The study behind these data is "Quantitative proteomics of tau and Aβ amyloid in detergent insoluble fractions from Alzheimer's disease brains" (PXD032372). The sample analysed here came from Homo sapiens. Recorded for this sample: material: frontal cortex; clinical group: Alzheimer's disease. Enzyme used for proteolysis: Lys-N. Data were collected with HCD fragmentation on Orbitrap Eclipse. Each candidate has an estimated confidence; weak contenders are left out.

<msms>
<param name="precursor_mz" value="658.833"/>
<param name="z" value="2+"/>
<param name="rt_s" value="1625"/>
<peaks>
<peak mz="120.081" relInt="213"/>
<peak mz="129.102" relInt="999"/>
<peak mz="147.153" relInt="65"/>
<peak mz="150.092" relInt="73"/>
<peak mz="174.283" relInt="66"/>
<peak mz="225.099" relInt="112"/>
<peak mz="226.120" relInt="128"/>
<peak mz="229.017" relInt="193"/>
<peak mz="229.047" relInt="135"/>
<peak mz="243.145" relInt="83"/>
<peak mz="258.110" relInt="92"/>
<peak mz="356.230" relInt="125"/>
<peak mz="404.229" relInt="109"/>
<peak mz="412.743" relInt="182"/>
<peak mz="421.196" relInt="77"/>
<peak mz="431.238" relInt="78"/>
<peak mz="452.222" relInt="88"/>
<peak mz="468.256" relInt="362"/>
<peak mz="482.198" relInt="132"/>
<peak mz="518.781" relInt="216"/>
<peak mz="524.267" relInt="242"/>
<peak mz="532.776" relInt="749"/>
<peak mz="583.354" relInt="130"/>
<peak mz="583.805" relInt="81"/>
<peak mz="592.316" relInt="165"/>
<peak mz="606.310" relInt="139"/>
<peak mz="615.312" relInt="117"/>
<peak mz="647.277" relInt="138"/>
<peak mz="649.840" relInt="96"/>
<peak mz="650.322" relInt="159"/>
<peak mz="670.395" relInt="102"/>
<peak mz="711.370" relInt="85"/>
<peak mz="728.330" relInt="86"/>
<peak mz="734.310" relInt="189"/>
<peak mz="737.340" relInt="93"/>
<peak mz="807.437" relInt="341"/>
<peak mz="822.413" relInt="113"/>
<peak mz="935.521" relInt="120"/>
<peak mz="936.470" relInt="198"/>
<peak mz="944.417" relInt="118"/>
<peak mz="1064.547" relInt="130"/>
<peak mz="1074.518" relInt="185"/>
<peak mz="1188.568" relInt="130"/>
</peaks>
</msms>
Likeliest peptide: KNIQVSHQEFS
Probability: 0.99
Protein match: Programmed cell death 6-interacting protein (PDCD6IP, Q8WUM4)
Taxon: Homo sapiens
Order taken from the database: Q4-V5
Peak annotations:
532.776	b9++
468.256	b8++
807.437	b7
524.267	b9-NH3++
120.081	imm. F
734.310	y6
1074.518	y9
650.322	parent-NH3++
606.310	b10++
647.277	y5
482.198	internal SHQE
583.354	b5
1188.568	y10
1064.547	b9
226.120	b2-NH3
356.230	b3
944.417	y8-NH3
225.099	internal SH
404.229	b7++
670.395	b6
258.110	internal QE
452.222	internal QVSH
243.145	b2